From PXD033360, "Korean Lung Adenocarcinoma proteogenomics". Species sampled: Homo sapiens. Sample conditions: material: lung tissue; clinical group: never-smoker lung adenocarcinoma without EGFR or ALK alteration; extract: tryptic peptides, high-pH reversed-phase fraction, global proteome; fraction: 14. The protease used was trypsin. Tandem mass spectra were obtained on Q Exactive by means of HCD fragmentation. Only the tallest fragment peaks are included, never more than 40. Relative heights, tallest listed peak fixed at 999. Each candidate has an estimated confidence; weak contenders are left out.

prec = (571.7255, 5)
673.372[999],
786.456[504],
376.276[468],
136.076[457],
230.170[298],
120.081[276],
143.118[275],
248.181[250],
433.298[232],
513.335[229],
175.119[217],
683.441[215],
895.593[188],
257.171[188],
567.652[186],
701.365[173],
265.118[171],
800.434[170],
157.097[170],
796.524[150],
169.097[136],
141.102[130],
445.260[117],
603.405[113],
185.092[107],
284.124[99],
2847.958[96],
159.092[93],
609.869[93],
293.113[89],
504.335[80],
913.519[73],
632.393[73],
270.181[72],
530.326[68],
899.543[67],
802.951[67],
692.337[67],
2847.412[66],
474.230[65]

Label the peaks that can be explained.
673.37 -> b4+; 786.46 -> b5+; 376.28 -> y1+; 230.17 -> tag ion; 513.34 -> y2+; 683.44 -> y4+; 895.59 -> y6+; 257.17 -> y2++; 567.65 -> y13+++; 157.10 -> internal-PS-CO; 796.52 -> y5+; 169.10 -> internal-AP; 141.10 -> internal-AP-CO; 445.26 -> b2+; 185.09 -> internal-PS; 284.12 -> internal-PAD; 159.09 -> imm W; 609.87 -> y8++; 270.18 -> internal-VLG; 899.54 -> b6+

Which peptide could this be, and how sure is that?
[+229.1629]-NTLDLIAPSPADAQHWVLGLHK[+229.1629]
Confidence: 99%